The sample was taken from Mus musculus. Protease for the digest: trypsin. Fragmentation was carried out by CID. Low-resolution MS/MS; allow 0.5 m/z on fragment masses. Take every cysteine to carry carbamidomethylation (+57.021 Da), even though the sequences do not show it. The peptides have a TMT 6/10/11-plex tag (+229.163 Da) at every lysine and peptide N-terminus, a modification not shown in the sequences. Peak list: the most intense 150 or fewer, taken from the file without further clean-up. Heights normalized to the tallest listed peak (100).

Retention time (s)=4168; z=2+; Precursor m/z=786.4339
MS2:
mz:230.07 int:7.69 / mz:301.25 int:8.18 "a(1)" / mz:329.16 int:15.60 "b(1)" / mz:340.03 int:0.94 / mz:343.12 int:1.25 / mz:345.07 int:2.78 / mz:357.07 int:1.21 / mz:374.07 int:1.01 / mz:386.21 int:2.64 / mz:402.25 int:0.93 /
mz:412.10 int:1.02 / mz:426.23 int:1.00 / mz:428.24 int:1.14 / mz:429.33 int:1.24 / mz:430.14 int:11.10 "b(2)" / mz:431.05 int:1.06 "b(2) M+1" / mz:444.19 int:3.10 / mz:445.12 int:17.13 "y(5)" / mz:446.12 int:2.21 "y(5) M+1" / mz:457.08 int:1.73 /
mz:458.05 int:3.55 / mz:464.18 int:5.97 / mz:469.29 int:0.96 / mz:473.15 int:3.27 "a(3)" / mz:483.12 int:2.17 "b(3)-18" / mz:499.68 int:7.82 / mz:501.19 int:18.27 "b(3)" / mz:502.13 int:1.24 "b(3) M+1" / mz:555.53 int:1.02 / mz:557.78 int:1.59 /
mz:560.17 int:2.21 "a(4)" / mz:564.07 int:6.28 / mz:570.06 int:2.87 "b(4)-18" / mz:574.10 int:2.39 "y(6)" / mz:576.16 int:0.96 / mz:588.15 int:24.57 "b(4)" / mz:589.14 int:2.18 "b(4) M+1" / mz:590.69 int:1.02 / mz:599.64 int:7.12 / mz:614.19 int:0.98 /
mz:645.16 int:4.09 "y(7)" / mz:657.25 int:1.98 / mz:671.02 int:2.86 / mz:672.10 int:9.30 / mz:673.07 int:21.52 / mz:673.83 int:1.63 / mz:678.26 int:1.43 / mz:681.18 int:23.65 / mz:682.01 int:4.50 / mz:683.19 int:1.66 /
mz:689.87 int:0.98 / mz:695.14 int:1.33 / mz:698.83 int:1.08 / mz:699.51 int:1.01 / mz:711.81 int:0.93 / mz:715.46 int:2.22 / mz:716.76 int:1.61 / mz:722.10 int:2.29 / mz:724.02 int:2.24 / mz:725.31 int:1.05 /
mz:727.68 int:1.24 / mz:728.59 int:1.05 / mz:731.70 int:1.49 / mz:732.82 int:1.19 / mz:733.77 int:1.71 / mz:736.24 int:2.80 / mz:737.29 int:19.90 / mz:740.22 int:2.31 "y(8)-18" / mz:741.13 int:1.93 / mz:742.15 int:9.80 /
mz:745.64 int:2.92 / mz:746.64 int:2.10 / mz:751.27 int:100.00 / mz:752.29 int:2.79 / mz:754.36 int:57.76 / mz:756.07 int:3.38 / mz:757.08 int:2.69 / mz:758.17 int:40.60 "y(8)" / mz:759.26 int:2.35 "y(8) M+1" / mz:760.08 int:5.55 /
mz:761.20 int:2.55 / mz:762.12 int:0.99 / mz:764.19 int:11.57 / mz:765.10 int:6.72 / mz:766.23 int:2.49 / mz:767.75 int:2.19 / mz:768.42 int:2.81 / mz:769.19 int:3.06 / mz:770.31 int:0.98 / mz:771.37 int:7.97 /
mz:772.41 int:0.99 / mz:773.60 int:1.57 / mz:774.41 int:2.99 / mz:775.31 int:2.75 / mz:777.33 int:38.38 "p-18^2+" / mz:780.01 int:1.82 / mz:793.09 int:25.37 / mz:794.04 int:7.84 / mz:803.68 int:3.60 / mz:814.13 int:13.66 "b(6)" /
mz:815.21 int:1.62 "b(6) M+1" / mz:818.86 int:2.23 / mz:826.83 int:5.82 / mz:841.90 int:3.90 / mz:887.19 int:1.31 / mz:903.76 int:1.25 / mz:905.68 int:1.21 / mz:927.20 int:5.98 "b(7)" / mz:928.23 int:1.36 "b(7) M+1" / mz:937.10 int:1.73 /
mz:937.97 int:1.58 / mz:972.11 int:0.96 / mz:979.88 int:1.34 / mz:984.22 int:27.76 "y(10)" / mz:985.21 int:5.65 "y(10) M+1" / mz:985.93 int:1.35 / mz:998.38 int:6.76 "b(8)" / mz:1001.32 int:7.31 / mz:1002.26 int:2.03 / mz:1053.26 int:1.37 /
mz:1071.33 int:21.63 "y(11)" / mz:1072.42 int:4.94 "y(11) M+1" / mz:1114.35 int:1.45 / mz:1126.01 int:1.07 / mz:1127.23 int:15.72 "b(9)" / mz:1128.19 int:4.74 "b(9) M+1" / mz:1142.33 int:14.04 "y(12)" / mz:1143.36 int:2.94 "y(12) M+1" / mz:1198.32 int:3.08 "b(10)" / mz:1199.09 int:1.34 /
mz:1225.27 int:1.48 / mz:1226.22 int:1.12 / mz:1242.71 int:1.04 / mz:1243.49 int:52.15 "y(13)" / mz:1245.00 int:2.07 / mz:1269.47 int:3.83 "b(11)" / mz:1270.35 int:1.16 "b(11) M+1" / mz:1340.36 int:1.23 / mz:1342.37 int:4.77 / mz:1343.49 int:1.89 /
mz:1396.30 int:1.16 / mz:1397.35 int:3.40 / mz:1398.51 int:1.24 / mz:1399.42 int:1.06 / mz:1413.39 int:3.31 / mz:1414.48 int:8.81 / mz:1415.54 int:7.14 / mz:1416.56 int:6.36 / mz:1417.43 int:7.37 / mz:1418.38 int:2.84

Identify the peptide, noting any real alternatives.
VTASPELAEAAAGR
ID confidence: very high, 99%

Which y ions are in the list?
y5, y6, y7, y8, y10, y11, y12 and y13.

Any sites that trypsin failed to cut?
Count: 0.

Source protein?
Ubiquitin carboxyl-terminal hydrolase MINDY-2 (Mindy2, Q6PDI6), residues 96 to 109.

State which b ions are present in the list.
b1, b2, b3, b4, b6, b7, b8, b9, b10 and b11.